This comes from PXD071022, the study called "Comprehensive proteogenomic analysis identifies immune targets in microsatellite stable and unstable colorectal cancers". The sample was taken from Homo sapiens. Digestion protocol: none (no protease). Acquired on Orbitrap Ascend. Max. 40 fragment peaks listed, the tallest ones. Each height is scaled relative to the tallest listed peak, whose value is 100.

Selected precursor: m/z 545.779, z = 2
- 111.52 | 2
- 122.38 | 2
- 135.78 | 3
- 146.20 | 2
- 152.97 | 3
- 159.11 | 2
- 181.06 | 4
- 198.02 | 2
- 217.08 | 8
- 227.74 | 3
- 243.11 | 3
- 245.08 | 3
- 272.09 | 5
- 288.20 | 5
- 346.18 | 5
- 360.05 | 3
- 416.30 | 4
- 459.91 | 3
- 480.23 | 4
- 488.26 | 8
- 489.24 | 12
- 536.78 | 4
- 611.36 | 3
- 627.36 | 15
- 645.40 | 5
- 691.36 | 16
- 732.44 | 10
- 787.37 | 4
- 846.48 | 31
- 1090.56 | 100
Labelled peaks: 288.20 is y2, 416.30 is y3, 645.40 is y5, 732.44 is y6, 846.48 is y7, 488.26 is y8^2, 245.08 is b2, 480.23 is b8^2, 217.08 is a2, 536.78 is prec-H2O^2
Matches: {"DENSTQKRL": "99%"}
Chemical formula: C43H75N15O18
Bonds covered: 7 of 8
Species: Homo sapiens
Residues the ladder does not order: T5-Q6